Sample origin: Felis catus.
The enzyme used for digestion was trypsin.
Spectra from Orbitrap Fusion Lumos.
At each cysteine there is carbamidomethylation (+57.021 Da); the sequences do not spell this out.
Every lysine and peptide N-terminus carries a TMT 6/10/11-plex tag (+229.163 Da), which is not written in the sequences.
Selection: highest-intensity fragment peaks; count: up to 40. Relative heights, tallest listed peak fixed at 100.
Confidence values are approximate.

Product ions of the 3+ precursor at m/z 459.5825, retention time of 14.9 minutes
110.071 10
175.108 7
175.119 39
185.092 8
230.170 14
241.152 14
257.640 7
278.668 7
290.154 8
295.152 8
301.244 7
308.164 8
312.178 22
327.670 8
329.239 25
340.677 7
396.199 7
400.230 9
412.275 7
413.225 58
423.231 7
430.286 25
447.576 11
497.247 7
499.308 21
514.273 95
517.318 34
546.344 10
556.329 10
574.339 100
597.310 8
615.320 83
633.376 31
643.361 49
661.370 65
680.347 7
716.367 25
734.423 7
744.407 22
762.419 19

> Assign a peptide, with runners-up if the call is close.
VTSGSTTTTHR
Reliability: very high

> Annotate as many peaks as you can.
y1 175.12
y2 312.18
y3 413.23
y4 514.27
y4(2+) 257.64
y5 615.32
y5(2+) 308.16
y6 716.37
b1 329.24
b2 430.29
b3 517.32
b4 574.34
b5 661.37
b6 762.42
y2-NH3 295.15
y3-NH3 396.20
y4-NH3 497.25
y5-H2O 597.31
b2-H2O 412.28
b3-H2O 499.31
b4-H2O 556.33
b5-H2O 643.36
b6-H2O 744.41
a1 301.24
a4 546.34
a5 633.38
a6 734.42
H immonium 110.07
whole tag 230.17

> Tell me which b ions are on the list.
b1, b2, b3, b4, b5 and b6.

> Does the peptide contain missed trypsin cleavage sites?
No missed cleavages.